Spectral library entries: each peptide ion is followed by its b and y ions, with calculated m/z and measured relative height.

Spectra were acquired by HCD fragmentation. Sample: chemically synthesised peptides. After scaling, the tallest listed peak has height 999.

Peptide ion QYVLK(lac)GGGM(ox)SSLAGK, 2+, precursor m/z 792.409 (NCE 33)
147.1128	250	y1+
204.1343	291	y2+
275.1714	207	y3+
292.1292	658	b2+
388.2554	98	y4+
391.1976	545	b3+
475.2875	120	y5+
562.3195	113	y6+
823.3978	191	y9+
880.4193	999	y10+
1080.5354	393	y11+
1193.6195	363	y12+
1292.6879	131	y13+

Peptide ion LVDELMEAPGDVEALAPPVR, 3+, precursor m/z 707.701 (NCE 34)
175.1190	102	y1+
186.1237	29	y3++
213.1598	57	b2+
234.6501	116	y4++
328.1867	42	b3+
371.2401	95	y3+
457.2293	89	b4+
468.2929	999	y4+
539.3300	533	y5+
570.3134	73	b5+
610.8353	26	y12++
646.3539	8	y13++
652.4141	279	y6+
701.3538	44	b6+
723.4512	287	y7+
776.3954	37	y15++
830.3964	68	b7+
852.4938	208	y8+
901.4335	155	b8+
951.5622	41	y9+
1066.5891	20	y10+
1123.6106	50	y11+
1170.5347	57	b11+
1220.6633	63	y12+
1269.6031	34	b12+
1291.7004	12	y13+
1398.6458	11	b13+
1420.7430	14	y14+
1469.6829	13	b14+

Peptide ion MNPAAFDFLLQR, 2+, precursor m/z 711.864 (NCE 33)
175.1190	216	y1+
246.0907	363	b2+
303.1775	114	y2+
343.1435	58	b3+
414.1806	45	b4+
416.2616	126	y3+
485.2177	22	b5+
529.3456	122	y4+
589.3218	210	y10++
676.4141	556	y5+
791.4410	458	y6+
938.5094	756	y7+
1009.5466	999	y8+
1080.5836	566	y9+
1177.6365	787	y10+
1291.6793	43	y11+

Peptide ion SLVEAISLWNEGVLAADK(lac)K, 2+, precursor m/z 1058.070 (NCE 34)
147.1128	200	y1+
201.1234	260	b2+
300.1918	112	b3+
429.2344	590	b4+
500.2715	999	b5+
613.3555	97	b6+
700.3876	529	b7+
813.4716	156	b8+
1398.7263	198	b13+

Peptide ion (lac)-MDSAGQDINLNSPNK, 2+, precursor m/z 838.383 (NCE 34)
147.1128	349	y1+
261.1557	103	y2+
358.2085	570	y3+
445.2405	413	y4+
559.2834	271	y5+
672.3675	144	y6+
786.4105	416	y7+
899.4945	186	y8+
1014.5214	999	y9+
1142.5801	175	y10+
1199.6014	684	y11+
1270.6385	219	y12+
1472.6976	110	y14+

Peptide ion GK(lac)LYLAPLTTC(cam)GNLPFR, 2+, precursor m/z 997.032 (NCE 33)
175.1190	211	y1+
258.1448	999	b2+
371.2289	824	b3+
419.2401	215	y3+
532.3242	71	y4+
534.2922	143	b4+
647.3763	77	b5+
1290.6763	66	b11+

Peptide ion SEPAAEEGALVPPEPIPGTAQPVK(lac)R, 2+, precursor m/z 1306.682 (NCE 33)
571.3562	77	y4+
779.9330	86	y14++
842.3527	129	b9+
955.4367	33	b10+
1025.5739	154	y9+
1235.7107	216	y11+
1461.8060	52	y13+
1558.8588	999	y14+

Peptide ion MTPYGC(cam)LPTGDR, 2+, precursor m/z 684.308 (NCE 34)
175.1190	201	y1+
233.0954	142	b2+
330.1482	14	b3+
347.1674	43	y3+
448.2150	37	y4+
545.2678	592	y5+
568.2637	420	y10++
618.7875	26	y11++
658.3519	176	y6+
818.3825	161	y7+
875.4040	999	y8+
1038.4673	582	y9+
1135.5200	619	y10+
1236.5677	16	y11+

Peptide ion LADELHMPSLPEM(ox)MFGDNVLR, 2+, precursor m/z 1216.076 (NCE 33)
175.1190	231	y1+
288.2030	77	y2+
300.1554	85	b3+
429.1980	217	b4+
501.3144	449	y4+
542.2820	105	b5+
679.3409	999	b6+
810.3815	637	b7+
820.4312	90	y7+
1324.6024	229	y11+
1621.7712	719	y14+
1752.8118	81	y15+

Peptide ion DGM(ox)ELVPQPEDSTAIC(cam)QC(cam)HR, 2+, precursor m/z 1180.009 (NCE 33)
175.1190	580	y1+
320.0911	834	b3+
449.1337	999	b4+
624.2664	649	y10++

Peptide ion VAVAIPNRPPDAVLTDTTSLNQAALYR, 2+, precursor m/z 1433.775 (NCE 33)
171.1128	183	b2+
175.1190	531	y1+
270.1812	416	b3+
338.1823	69	y2+
341.2183	566	b4+
451.2664	48	y3+
454.3024	107	b5+
522.3035	52	y4+
593.3406	61	y5+
821.4992	247	b8+
948.5261	65	y8+
1035.5582	50	y9+
1130.6317	999	b11+
1136.6058	40	y10+
1208.6451	90	b24++
1237.6536	609	y11+
1265.1873	47	b25++
1300.7372	56	b13+
1566.8123	54	y14+
1629.8959	271	b16+
1736.9177	319	y16+

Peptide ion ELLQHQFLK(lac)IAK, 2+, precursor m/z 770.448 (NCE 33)
147.1128	999	y1+
218.1499	812	y2+
243.1339	893	b2+
331.2340	348	y3+
356.2180	117	b3+
484.2766	87	b4+
528.8137	528	y8++
531.3501	299	y4+
592.8430	60	y9++
621.3355	163	b5+
644.4341	218	y5+
649.3850	155	y10++
749.3940	238	b6+
791.5026	426	y6+
896.4625	287	b7+
919.5612	474	y7+
1009.5466	562	b8+
1056.6200	954	y8+
1184.6786	195	y9+
1209.6626	484	b9+
1297.7627	106	y10+
1322.7467	184	b10+
1393.7838	66	b11+